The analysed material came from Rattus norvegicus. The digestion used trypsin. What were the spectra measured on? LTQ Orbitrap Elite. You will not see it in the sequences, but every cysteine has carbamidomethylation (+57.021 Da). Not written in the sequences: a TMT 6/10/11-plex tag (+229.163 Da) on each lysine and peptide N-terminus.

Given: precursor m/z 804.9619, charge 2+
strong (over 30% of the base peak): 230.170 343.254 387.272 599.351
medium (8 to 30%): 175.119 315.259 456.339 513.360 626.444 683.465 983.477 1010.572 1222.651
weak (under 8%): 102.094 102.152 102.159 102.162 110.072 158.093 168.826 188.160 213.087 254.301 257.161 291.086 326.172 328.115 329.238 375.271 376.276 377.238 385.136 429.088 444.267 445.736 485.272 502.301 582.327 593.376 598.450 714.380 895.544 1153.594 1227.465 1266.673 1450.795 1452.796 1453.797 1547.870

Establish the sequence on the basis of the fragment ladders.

Precursor m/z 804.9619, charge 2+, neutral mass 1607.909 Da.

y ladder as read from the C-terminus, with water plus a proton (19.018) as the base:
y1 175.119: +156.101 = R
y3 387.272: +212.153 = a gap that fits L/I + V (order open)
y4 502.301: +115.029 = D
y5 599.351: +97.050 = P
y6 714.380: +115.029 = D
y 983.477: +269.097 = residues left unassigned
y 1153.594: +170.117 = a gap that fits A + V, or G + L/I (order open)
y 1266.673: +113.079 = L/I
Spacing between the final y ion and MH+: 342.24 = L/I with the terminal +229.16

b-ion ladder, read starting at the N-terminus, from a single proton (1.007):
b1 343.254: +342.247 = L/I with the terminal +229.16
b2 456.339: +113.085 = L/I
b3 513.360: +57.021 = G
b4 626.444: +113.084 = L/I
b5 683.465: +57.021 = G
b7 895.544: +212.079 = a gap that fits D + P (order open)
b8 1010.572: +115.028 = D
b10 1222.651: +212.079 = a gap that fits D + P (order open)
What remains between the final b ion and the whole peptide (MH+, less water)? 368.25 = residues left unassigned

What the steps support is LLGLG(212.079 Da)DPD(212.153 Da)R; they leave the rest open. Read L as L or I.

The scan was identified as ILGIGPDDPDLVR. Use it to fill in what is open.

- PD: calculated 212.080, observed 212.079
- LV: calculated 212.152, observed 212.153
Total: 1607.909 Da calculated, 1607.909 Da from the precursor.

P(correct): 99%
Peak assignments: 158.093 y1-NH3 | 175.119 y1 | 213.087 internal PD | 230.170 whole tag | 257.161 y2-NH3 | 315.259 a1 | 326.172 internal PDL | 328.115 internal PDD | 343.254 b1 | 385.136 internal GPDD | 387.272 y3 | 456.339 b2 | 485.272 y4-NH3 | 502.301 y4 | 513.360 b3 | 582.327 y5-NH3 | 598.450 a4 | 599.351 y5 | 626.444 b4 | 683.465 b5 | 714.380 y6 | 895.544 b7 | 983.477 y9 | 1010.572 b8 | 1153.594 y11 | 1222.651 b10 | 1266.673 y12